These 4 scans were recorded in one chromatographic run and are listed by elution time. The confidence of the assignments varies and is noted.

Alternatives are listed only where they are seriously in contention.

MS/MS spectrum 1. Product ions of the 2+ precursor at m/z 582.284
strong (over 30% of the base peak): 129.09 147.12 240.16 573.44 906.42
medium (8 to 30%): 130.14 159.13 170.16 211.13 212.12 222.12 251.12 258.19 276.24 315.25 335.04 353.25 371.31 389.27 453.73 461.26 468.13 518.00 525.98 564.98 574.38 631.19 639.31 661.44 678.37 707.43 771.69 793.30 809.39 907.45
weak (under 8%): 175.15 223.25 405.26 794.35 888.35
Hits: {"EKLDC[Carbamidomethyl]ELQ[Deamidated]K": "99%"}
PTMs: carbamidomethylation on C5 and deamidation on Q8
Elemental formula: C48H82N12O19S
Matched intensity: 65%
Bonds covered: 7 of 8
Measured neutral mass: 1162.553 Da
Peak identities:
- 129.09: y1-H2O
- 147.12: y1
- 240.16: b2-H2O
- 258.19: b2
- 276.24: y2
- 353.25: b3-H2O
- 371.31: b3
- 389.27: y3
- 453.73: y7++
- 518.00: y8++
- 573.44: parent-H2O++
- 678.37: y5
- 793.30: y6
- 794.35: y6 13C
- 906.42: y7
- 907.45: y7 13C

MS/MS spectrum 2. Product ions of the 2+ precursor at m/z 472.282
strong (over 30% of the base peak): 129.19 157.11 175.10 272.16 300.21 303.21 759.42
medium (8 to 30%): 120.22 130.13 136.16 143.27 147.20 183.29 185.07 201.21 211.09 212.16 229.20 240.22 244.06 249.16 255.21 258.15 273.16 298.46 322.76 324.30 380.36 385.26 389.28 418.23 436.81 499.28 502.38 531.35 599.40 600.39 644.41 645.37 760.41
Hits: {"ALDLIN[Deamidated]KR": "99%"}
PTMs: deamidation on N6
Elemental formula: C41H74N12O13
Matched intensity: 57%
Bonds covered: 7 of 7
Measured neutral mass: 942.549 Da
Peak identities:
- 157.11: a2 or y1-H2O
- 175.10: y1
- 185.07: b2
- 272.16: a3
- 300.21: b3
- 303.21: y2
- 322.76: y5++
- 380.36: y6++
- 385.26: a4 or b7++
- 418.23: y3
- 436.81: y7++
- 531.35: y4
- 644.41: y5
- 645.37: y5 13C
- 759.42: y6
- 760.41: y6 13C

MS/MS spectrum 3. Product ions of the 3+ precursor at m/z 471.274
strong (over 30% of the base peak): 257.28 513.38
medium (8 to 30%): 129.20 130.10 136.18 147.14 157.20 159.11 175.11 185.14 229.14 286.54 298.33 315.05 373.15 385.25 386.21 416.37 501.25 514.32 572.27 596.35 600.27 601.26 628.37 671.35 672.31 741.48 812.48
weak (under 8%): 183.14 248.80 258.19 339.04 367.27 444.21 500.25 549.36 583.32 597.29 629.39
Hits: {"KGEWVALN[Deamidated]PLRK": "99%"}
PTMs: deamidation on N8
Elemental formula: C65H106N18O17
Matched intensity: 68%
Bonds covered: 8 of 11
Measured neutral mass: 1410.800 Da
Peak identities:
- 129.20: y1-H2O
- 147.14: y1
- 159.11: immonium W
- 257.28: y4++
- 315.05: b3 or y5++
- 416.37: y3
- 501.25: b4
- 513.38: y4
- 514.32: y4 13C
- 549.36: y9++
- 572.27: a5
- 583.32: b5-NH3
- 600.27: b5
- 601.26: b5 13C
- 628.37: y5
- 629.39: y5 13C
- 671.35: b6
- 672.31: b6 13C
- 741.48: y6
- 812.48: y7

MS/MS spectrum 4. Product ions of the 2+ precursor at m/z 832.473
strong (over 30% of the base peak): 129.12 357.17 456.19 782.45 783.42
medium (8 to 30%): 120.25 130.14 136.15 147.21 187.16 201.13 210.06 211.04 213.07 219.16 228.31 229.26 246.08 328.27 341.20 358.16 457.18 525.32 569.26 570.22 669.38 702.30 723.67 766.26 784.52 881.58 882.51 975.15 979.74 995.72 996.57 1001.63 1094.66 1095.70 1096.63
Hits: {"DIQVIVNVPPTIQ[Deamidated]AR": "60%", "DIQ[Deamidated]VIVNVPPTIQAR": "30%"}
The fragments leave the site open.
Measured neutral mass: 1662.931 Da
Peak identities, assuming the first:
- 201.13: a2
- 211.04: b2-H2O
- 229.26: b2
- 246.08: y2
- 357.17: b3
- 456.19: b4
- 569.26: b5
- 669.38: y6-NH3
- 782.45: b7
- 783.42: y7
- 784.52: y7 13C
- 881.58: b8
- 882.51: y8
- 996.57: y9
- 1095.70: y10
- 1096.63: y10 13C

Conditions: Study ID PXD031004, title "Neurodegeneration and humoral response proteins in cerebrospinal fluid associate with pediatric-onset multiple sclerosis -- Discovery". The biological material was derived from Homo sapiens. Protein digestion was performed with trypsin. Measurements were performed with Orbitrap Fusion as the instrument. MS2 resolution: low (0.5 m/z tolerance).